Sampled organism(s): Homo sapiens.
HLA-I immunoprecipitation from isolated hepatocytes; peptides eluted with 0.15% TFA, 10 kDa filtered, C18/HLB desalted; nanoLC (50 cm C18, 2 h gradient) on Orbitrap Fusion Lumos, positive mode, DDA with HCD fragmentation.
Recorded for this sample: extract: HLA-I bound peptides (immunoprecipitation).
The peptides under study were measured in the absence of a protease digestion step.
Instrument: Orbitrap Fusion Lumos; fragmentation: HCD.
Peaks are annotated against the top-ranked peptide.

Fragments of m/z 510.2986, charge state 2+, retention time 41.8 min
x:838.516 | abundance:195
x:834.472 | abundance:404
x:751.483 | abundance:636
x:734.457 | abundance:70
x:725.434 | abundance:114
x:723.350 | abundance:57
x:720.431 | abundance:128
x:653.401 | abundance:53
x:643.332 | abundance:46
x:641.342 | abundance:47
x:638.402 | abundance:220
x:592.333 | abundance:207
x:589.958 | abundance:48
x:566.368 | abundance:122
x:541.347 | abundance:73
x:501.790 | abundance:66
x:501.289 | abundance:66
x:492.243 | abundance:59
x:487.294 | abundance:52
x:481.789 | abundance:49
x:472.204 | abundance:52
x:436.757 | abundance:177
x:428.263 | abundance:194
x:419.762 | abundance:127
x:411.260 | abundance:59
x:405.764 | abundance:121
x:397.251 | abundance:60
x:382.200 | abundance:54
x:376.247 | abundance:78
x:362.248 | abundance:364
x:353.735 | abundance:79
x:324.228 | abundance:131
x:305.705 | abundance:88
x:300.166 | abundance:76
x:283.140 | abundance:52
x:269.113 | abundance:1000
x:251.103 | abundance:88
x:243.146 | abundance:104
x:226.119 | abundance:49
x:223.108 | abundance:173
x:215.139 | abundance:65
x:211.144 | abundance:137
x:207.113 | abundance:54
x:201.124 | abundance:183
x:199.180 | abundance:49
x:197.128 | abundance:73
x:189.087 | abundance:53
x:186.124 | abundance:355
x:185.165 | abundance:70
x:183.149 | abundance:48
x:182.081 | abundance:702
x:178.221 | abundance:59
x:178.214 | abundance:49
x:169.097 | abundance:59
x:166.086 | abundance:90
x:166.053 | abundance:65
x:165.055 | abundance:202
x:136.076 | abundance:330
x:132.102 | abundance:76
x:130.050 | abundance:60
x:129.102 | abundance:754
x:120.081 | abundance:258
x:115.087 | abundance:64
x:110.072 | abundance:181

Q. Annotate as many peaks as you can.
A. y(1) +Y at 182.08, y(2) +S at 269.11, y(3) +I at 382.20, y(5) +PL at 592.33, y(6) +K at 720.43, y(7) +N at 834.47, y(8)++ +K at 481.79, b(2) +GK at 186.12, b(3) +N at 300.17, b(4) +K at 428.26, b(6) +PL at 638.40, b(7) +I at 751.48, b(7)++ at 376.25, b(8) +S at 838.52, b(8)++ at 419.76, y(2)-H2O at 251.10, b(2)-NH3 at 169.10, b(3)-NH3 at 283.14, b(7)-NH3 at 734.46, p-H2O++ at 501.29, p-NH3++ at 501.79, internal PL-CO at 183.15, internal IS at 201.12, internal PL at 211.14, internal KN at 243.15, internal PLI at 324.23, internal PLIS at 411.26, imm. Y at 136.08

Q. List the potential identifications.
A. GKNKPLISY
Est. probability: 0.99

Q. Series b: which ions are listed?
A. b2, b3, b4, b6, b7 and b8.